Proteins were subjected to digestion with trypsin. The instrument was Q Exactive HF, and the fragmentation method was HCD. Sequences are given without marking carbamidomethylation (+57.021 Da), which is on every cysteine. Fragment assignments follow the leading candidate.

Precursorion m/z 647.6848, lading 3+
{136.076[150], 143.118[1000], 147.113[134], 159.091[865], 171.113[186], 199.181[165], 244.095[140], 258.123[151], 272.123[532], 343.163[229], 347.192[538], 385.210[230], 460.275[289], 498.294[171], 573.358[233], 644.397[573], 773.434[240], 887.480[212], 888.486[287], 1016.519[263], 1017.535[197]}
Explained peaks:
mz,ion
143.118,a2
159.091,immonium W
644.397,y6
347.192,y3
272.123,GDV internal
460.275,y4
1016.519,y9
773.434,y7
573.358,y5
385.210,IGDV internal
343.163,b4
887.480,y8
171.113,b2
258.123,AW internal
147.113,y1
Top hit: GIGDVLIAWENEALLAEK
ID confidence: 0.99
Modifications: none; Molecular formula: C88H141N21O28; Calculated monoisotopic mass: 1940.0255 Da; Precursor error: +3.6 ppm; Bond coverage: 10 of 17; Observed mass: 1940.033 Da